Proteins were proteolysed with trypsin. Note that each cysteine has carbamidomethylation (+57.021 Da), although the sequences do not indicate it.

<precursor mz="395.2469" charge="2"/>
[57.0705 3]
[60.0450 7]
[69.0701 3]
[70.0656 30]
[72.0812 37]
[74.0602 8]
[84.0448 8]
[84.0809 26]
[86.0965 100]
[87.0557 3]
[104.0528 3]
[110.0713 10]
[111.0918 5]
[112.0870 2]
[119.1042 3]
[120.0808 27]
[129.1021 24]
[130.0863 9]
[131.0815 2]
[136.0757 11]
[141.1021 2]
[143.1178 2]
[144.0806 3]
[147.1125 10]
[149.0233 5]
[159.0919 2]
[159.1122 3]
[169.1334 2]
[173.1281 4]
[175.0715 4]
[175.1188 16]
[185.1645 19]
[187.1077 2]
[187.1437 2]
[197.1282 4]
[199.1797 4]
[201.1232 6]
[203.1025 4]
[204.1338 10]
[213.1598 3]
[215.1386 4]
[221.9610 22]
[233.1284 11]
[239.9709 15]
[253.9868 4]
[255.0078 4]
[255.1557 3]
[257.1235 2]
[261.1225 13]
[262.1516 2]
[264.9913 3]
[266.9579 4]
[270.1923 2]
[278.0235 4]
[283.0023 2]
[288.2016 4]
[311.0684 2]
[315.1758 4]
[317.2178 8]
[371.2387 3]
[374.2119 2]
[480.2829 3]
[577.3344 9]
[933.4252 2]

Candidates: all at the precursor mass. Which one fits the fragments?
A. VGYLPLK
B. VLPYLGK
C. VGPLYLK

Choice B, VLPYLGK. Matched b and y fragment ions: 1 for A, 6 for B and 1 for C.

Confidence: 0.98
What each peak is: 70.07 [immonium P] | 72.08 [immonium V] | 84.08 [immonium K-NH3] | 86.10 [immonium L/I] | 129.10 [y1-H2O] | 130.09 [y1-NH3] | 136.08 [immonium Y] | 147.11 [y1] | 185.16 [a2] | 187.11 [y2-NH3] | 204.13 [y2] | 213.16 [b2] | 233.13 [int. PY-CO] | 261.12 [int. PY] | 317.22 [y3] | 480.28 [y4] | 577.33 [y5]